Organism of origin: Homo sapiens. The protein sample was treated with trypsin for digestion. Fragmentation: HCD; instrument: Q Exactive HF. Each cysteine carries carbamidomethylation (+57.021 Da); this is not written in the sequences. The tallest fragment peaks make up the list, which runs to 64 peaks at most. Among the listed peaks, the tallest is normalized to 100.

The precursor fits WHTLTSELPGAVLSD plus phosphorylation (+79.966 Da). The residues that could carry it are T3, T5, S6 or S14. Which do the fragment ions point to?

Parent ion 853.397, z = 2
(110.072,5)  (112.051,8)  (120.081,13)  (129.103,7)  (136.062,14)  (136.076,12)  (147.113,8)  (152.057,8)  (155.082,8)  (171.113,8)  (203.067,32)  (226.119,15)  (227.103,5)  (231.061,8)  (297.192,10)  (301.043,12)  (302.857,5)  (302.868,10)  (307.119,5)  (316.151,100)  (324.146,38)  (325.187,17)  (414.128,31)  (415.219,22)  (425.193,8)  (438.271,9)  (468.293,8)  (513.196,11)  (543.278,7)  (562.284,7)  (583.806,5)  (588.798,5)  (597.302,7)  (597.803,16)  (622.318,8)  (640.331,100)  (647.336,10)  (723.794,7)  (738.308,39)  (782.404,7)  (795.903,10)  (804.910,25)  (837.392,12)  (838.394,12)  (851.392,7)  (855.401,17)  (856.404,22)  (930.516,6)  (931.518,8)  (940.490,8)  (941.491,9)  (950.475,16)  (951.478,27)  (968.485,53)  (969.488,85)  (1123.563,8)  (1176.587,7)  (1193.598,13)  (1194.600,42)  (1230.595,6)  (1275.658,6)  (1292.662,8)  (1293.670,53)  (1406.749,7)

Localization to S14 is in line with y3 at 414.128, y7 at 738.308 and b8 at 968.485; localization to S6 is not. It is S14, and not T5, that fits y3 at 414.128, y7 at 738.308 and b8 at 968.485. y3 at 414.128, y7 at 738.308 and b8 at 968.485 can be matched with the modification on S14, but not with it on T3. The modified residue is S14: WHTLTSELPGAVLS(ph)D.

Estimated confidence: 99%
Identified fragments: {"301.04": "y2", "414.13": "y3", "513.20": "y4", "738.31": "y7", "851.39": "y8", "324.15": "b2", "425.19": "b3", "855.40": "b7", "968.49": "b8", "1193.60": "b11", "597.30": "b11^2+", "1292.66": "b12", "203.07": "y2-H3PO4", "316.15": "y3-H3PO4", "415.22": "y4-H3PO4", "543.28": "y6-H3PO4", "640.33": "y7-H3PO4", "969.49": "y10-H3PO4", "837.39": "b7-H2O", "950.48": "b8-H2O", "940.49": "a8", "155.08": "internal PG", "171.11": "internal AV", "226.12": "internal PGA", "325.19": "internal PGAV", "438.27": "internal PGAVL", "110.07": "imm H", "838.39": "b7-H2O iso1", "941.49": "a8 iso1"}